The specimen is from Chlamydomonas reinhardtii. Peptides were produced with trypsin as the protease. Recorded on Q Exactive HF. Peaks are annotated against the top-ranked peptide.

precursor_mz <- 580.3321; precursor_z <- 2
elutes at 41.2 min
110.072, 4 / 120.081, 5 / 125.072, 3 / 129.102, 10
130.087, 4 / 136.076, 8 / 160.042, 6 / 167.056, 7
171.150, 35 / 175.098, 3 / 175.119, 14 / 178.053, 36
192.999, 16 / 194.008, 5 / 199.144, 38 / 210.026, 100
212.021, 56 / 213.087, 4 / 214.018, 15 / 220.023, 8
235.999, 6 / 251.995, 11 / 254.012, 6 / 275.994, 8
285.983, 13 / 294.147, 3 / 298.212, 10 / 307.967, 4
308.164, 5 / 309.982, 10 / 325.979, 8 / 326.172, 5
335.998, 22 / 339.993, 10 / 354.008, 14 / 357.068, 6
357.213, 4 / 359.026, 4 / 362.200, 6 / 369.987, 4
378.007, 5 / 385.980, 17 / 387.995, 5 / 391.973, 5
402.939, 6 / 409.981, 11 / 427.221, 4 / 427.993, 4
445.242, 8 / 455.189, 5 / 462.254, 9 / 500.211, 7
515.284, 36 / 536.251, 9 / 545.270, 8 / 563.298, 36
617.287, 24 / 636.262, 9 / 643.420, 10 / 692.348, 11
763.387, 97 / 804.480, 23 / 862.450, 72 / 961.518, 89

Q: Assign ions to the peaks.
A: 129.102 [y1-18], 130.087 [y1-17], 171.150 [a2], 199.144 [b2], 298.212 [b3], 357.213 [y3-18], 462.254 [y4], 563.298 [y5], 692.348 [y6], 763.387 [y7], 862.450 [y8], 961.518 [y9]

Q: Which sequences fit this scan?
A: VVVVAETSEVK
Conf.: near certain

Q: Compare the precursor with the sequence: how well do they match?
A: The m/z should be 580.3321 in theory, so the error is 0.0 ppm.

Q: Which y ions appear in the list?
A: y4, y5, y6, y7, y8 and y9.

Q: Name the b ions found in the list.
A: b2 and b3.